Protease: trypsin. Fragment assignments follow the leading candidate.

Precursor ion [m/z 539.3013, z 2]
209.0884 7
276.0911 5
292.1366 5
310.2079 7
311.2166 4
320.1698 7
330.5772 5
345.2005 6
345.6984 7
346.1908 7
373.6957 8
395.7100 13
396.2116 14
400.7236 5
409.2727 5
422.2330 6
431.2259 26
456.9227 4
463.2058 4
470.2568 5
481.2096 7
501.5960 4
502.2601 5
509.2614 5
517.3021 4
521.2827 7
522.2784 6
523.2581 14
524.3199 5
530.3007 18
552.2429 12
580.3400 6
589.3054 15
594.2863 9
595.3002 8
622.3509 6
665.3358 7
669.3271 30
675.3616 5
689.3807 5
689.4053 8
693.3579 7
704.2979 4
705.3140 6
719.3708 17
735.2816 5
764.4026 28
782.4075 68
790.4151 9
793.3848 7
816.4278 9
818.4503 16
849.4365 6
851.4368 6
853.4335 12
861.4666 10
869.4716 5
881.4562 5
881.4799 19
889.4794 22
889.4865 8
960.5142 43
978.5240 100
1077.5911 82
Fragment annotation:
- 669.3271: y(7)
- 782.4075: y(8) +L
- 881.4799: y(9) +V
- 978.5240: y(10) +P
- 409.2727: b(4)
- 580.3400: b(6) +NG
- 818.4503: b(8) +HT
- 889.4865: b(9) +A
- 960.5142: b(10) +A
- 764.4026: y(8)-H2O
- 400.7236: b(8)-H2O++
- 530.3007: parent-H2O++
- 1077.5911: parent
- 310.2079: internal-PVL
Leading candidate: VPVLNGHTAAV
Reliability: 99%
Formula: C48H80N14O14; Calculated monoisotopic mass: 1076.5978 Da; Mass error: -9.1 ppm; Matched intensity: 52%; Bond coverage: 8 of 10; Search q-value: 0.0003; Measured neutral mass: 1076.588 Da; Order not fixed by the main ion series: N5-G6, H7-T8